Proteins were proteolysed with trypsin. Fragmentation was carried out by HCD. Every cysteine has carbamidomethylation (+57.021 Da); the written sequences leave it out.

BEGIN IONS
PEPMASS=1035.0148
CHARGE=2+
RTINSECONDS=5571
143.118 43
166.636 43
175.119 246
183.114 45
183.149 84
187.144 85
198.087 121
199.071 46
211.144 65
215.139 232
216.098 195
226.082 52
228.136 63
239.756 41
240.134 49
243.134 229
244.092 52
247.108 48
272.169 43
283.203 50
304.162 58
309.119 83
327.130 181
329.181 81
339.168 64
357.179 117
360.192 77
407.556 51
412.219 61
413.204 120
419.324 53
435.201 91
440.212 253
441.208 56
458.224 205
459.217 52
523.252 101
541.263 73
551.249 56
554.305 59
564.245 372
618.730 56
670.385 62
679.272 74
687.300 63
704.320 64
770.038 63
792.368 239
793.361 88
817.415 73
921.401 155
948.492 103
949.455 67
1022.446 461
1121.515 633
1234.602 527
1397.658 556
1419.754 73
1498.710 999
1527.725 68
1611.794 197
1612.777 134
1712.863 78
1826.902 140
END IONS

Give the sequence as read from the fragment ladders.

The precursor ion (m/z 1035.0148, charge 2+) has a neutral mass of 2068.015 Da.

y ions, from the C-terminus, starting at water plus a proton (19.018):
y1 175.119: +156.101 = R
y2 304.162: +129.043 = E
y3 435.201: +131.039 = M
y4 564.245: +129.044 = E
y5 679.272: +115.027 = D
y6 792.368: +113.096 = L/I
y7 921.401: +129.033 = E
y8 1022.446: +101.045 = T
y9 1121.515: +99.069 = V
y10 1234.602: +113.087 = L/I
y11 1397.658: +163.056 = Y
y12 1498.710: +101.052 = T
y13 1611.794: +113.084 = L/I
y15 1826.902: +215.108 = a gap that may be K + S, or N + T, or Q + S (this step gives no order)
Beyond the last y ion, up to the whole peptide (MH+): 242.12 = a gap that may be E + L/I, or K + N, or N + Q (this step gives no order)

b series, read from the N-terminus, beginning at a proton (1.007):
b2 243.134: +242.127 = a gap that may be E + L/I, or K + N (this step gives no order)
b3 357.179: +114.045 = N
b4 458.224: +101.045 = T
b(n) 948.492: +490.268 = a gap, left open

Reading, N- to C-terminus: (242.127 Da)NTLTYLVTELDEMER (unresolved stretches are given as masses). L stands for leucine or isoleucine, which have the same mass.

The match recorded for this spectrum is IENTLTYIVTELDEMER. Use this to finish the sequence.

242.127 Da is IE, whose residues add up to 242.127.
The peptide's calculated mass is 2068.003 Da.

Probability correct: 99%
Peak labels: y1 = 175.119 | internal NT-H2O = 198.087 | a2 = 215.139 | internal NT = 216.098 | internal EN-H2O = 226.082 | b2 = 243.134 | internal EN = 244.092 | y2 = 304.162 | a3 = 329.181 | b3-H2O = 339.168 | b3 = 357.179 | y3 = 435.201 | b4-H2O = 440.212 | b4 = 458.224 | y4 = 564.245 | y5 = 679.272 | y6 = 792.368 | b7-H2O = 817.415 | y7 = 921.401 | b8 = 948.492 | y8 = 1022.446 | y9 = 1121.515 | y10 = 1234.602 | y11 = 1397.658 | y12 = 1498.710 | y13 = 1611.794 | y14 = 1712.863 | y15 = 1826.902